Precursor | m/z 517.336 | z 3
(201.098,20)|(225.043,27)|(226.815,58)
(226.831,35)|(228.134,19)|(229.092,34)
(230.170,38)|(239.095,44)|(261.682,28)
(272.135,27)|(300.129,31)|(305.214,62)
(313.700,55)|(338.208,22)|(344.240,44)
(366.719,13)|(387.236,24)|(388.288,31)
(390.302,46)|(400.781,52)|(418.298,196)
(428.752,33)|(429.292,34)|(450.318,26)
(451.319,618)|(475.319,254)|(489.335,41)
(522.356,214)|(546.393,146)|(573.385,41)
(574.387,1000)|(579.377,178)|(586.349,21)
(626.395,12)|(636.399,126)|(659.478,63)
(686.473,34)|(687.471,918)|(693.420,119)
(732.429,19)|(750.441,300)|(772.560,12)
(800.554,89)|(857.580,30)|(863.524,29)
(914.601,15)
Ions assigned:
int LGG: 228.134
int GGGG: 229.092
y2^2: 261.682
whole tag: 305.214
a1: 390.302
b1: 418.298
y1: 451.319
b2: 475.319
y2: 522.356
a3: 546.393
b3: 574.387
y3: 579.377
y4: 636.399
a4: 659.478
b4: 687.471
y5: 693.420
y6: 750.441
a5: 772.560
b5: 800.554
b6: 857.580
y7: 863.524
b7: 914.601
Top hit: (tmtpro)-IGVILGGGGAK(tmtpro)
Est. probability: 99%
Competing matches: none found
Modifications: a TMTpro tag on the N-terminus and a TMTpro tag on K11
Theoretical neutral mass: 1548.9849 Da
Share of listed intensity explained: 85%
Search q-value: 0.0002
Residues the ladder does not order: none

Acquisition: Origin (species): Bdellovibrio bacteriovorus HD100. Digested with trypsin. Spectra were acquired on Orbitrap Fusion Lumos.